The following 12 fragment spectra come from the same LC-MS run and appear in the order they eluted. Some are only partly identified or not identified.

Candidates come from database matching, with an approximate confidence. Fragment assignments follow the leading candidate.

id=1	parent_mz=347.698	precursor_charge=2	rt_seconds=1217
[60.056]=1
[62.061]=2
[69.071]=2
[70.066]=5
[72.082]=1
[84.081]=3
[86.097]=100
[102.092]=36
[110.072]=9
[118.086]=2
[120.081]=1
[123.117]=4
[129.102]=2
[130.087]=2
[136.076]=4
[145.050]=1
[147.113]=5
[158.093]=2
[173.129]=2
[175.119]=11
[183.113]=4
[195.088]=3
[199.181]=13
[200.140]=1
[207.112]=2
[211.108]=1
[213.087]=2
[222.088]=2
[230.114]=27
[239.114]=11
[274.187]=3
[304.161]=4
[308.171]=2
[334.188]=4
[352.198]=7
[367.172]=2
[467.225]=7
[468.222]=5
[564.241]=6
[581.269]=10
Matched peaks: none made
ID: unassigned

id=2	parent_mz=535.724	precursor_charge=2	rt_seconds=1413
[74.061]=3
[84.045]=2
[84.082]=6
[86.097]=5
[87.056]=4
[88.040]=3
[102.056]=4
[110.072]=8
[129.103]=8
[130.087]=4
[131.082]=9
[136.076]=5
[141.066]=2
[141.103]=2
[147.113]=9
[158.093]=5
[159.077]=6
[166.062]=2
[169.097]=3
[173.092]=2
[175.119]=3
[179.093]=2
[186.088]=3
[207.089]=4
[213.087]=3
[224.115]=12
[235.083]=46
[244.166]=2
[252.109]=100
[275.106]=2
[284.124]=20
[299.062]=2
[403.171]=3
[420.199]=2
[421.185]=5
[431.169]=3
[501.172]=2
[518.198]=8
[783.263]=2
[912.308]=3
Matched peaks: none made
ID: unidentified

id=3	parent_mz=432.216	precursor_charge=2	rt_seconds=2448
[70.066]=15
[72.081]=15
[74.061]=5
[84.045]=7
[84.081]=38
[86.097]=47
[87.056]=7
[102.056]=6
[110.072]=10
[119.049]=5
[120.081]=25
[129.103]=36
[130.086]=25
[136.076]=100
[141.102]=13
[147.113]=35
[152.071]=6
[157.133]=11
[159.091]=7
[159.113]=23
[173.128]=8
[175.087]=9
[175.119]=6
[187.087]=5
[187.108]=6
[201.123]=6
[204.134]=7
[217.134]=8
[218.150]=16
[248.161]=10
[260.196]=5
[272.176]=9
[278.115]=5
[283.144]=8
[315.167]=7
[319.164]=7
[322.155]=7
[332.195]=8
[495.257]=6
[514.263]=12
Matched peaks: none made
ID: unassigned

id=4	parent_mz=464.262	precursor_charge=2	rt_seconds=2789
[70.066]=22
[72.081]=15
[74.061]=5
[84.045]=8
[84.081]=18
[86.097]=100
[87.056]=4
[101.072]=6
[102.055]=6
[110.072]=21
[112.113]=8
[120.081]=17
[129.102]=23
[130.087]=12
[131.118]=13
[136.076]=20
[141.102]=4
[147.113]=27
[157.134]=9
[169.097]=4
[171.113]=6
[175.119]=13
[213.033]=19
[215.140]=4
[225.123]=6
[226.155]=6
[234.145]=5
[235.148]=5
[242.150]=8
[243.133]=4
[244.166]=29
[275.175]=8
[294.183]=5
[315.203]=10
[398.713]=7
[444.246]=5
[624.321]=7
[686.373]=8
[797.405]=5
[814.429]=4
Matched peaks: 70.066 (imm. P) | 84.045 (imm. E-H2O) | 84.081 (imm. K-NH3) | 86.097 (imm. L/I) | 101.072 (imm. Q) | 102.055 (imm. E) | 129.102 (y1-H2O) | 130.087 (y1-NH3) | 141.102 (internal AP-CO) | 147.113 (y1) | 169.097 (internal AP) | 215.140 (internal EL-CO) | 225.123 (b2-NH3) | 226.155 (y2-H2O) | 242.150 (b2) | 243.133 (internal EL) | 244.166 (y2) | 315.203 (y3) | 398.713 (y7-H2O^2) | 444.246 (y4) | 686.373 (y6) | 797.405 (y7-NH3) | 814.429 (y7)
ID: IQELEAPK (prob. 0.50); else IQEIEAPK (prob. 0.50)
These differ only by I and L, which have the same mass.

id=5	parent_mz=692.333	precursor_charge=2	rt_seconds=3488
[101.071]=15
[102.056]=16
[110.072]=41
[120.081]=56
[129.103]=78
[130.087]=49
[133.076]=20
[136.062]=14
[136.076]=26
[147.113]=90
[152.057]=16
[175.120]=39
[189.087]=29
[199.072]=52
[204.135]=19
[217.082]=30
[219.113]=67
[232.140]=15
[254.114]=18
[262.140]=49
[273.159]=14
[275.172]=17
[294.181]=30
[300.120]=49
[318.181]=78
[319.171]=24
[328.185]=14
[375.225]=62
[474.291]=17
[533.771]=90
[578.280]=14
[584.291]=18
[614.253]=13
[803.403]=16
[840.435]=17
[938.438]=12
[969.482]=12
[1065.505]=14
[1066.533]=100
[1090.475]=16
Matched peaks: 102.056 (imm. E) | 120.081 (imm. F) | 129.103 (y1-H2O) | 130.087 (y1-NH3) | 147.113 (y1) | 189.087 (a2) | 199.072 (b2-H2O) | 217.082 (b2) | 294.181 (y2) | 300.120 (b3-H2O) | 533.771 (y8^2) | 584.291 (y9^2) | 840.435 (y6) | 969.482 (y7) | 1066.533 (y8) | 1090.475 (b9)
ID: DTTPENREFFK (prob. 0.98)

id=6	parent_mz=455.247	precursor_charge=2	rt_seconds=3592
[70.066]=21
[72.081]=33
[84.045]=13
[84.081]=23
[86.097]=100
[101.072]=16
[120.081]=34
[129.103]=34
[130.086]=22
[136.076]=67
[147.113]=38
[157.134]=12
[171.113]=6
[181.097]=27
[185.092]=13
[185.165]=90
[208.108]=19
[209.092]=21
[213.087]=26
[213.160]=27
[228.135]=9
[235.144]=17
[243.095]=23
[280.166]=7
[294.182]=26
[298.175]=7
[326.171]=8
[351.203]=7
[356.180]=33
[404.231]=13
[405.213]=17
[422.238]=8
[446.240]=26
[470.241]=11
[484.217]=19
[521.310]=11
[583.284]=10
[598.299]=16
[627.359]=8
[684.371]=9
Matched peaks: 70.066 (imm. P) | 72.081 (imm. V) | 84.045 (imm. Q-NH3) | 84.081 (imm. K-NH3) | 101.072 (a1) | 120.081 (imm. F) | 129.103 (y1-H2O) | 130.086 (y1-NH3) | 136.076 (imm. Y) | 147.113 (y1) | 208.108 (b2-H2O) | 209.092 (b2-NH3) | 228.135 (internal VQ) | 294.182 (y2) | 404.231 (y3-H2O) | 405.213 (y3-NH3) | 422.238 (y3) | 446.240 (prec-H2O^2) | 470.241 (b4-H2O) | 521.310 (y4) | 598.299 (b5-H2O) | 684.371 (y5)
ID: QPYVQFK (prob. 0.95)

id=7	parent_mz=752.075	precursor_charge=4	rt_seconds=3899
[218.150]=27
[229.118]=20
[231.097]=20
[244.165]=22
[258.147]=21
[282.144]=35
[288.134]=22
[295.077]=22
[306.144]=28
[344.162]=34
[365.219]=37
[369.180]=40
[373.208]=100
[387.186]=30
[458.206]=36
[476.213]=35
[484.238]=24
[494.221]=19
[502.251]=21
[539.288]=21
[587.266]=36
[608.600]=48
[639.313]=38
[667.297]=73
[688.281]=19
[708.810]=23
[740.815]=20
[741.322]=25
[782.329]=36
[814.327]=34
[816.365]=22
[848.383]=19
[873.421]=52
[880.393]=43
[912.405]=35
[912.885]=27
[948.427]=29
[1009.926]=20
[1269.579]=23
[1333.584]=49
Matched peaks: none made
ID: unassigned

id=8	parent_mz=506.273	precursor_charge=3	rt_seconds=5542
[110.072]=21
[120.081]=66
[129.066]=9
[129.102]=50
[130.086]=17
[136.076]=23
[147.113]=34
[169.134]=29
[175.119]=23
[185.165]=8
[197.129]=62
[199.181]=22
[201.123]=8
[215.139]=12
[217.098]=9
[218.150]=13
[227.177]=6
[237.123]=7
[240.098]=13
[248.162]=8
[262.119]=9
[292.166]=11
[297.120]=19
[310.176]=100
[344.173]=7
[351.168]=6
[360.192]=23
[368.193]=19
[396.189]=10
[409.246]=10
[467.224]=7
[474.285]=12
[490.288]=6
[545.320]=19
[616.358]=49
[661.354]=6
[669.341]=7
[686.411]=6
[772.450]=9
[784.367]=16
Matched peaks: 110.072 (imm. H) | 129.102 (y1-H2O) | 130.086 (y1-NH3) | 136.076 (imm. Y) | 147.113 (y1) | 201.123 (y2-NH3) | 215.139 (a2) | 218.150 (y2) | 661.354 (y6)
ID: ELVTYLHSQIDAK (prob. 0.75)

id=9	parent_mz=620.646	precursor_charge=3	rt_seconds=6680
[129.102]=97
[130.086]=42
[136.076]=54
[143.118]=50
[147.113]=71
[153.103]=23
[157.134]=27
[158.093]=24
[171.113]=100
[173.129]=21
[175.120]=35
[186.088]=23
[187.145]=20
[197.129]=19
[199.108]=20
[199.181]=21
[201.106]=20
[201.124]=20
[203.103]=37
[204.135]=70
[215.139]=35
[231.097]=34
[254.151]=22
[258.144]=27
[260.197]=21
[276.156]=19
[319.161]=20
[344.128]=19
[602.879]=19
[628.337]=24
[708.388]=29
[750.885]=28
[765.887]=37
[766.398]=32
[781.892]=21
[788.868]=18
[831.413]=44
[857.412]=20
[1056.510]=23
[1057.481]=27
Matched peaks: 129.102 (y1-H2O) | 130.086 (y1-NH3) | 147.113 (y1) | 171.113 (a2) | 199.108 (b2) | 204.135 (y2) | 319.161 (y3) | 344.128 (internal PMD) | 765.887 (y13^2) | 831.413 (y14^2) | 857.412 (b15^2)
ID: TPMDLQTIRENIEDGK (prob. 0.90)

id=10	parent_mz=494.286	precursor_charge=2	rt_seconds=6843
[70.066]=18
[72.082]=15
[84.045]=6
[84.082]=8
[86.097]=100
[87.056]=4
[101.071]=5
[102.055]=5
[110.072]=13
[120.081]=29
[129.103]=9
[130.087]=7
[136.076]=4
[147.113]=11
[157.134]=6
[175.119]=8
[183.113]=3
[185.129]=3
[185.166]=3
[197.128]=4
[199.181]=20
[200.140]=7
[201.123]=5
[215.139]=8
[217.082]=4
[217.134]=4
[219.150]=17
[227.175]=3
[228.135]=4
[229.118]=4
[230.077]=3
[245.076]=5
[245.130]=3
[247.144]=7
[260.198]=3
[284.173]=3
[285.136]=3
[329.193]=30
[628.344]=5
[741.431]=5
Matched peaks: 70.066 (imm. P) | 72.082 (imm. V) | 86.097 (imm. L/I) | 120.081 (imm. F) | 157.134 (internal IA-CO) | 175.119 (y1) | 185.129 (internal IA) | 201.123 (internal LD-CO) | 219.150 (a2) | 229.118 (internal LD) | 247.144 (b2) | 329.193 (y3) | 628.344 (y6) | 741.431 (y7)
ID: FVIALDPGR (prob. 0.45)

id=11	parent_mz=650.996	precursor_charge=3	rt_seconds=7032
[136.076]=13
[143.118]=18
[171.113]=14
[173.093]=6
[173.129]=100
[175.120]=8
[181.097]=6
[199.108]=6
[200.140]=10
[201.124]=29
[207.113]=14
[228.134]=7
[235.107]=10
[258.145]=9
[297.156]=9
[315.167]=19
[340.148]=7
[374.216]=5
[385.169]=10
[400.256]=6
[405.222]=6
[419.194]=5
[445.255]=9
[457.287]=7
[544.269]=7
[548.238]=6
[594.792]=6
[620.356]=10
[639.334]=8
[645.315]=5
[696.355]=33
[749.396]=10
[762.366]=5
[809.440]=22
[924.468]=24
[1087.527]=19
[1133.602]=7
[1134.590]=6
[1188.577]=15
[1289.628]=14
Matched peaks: none made
ID: unidentified

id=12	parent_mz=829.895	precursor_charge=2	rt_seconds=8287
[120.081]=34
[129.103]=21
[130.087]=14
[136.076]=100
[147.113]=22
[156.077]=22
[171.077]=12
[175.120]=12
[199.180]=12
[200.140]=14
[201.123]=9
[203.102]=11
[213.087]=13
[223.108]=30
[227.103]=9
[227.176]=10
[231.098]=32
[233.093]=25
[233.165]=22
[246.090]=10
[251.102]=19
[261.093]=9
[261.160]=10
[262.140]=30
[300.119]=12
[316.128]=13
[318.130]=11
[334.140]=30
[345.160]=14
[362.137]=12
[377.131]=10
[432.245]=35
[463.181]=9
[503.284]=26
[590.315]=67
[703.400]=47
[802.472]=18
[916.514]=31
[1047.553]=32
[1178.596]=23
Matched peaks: none made
ID: none found

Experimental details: The study's record names Caenorhabditis elegans and Homo sapiens. Proteolysis: trypsin. The peptide ions were fragmented by HCD; the mass spectrometer was Q Exactive HF.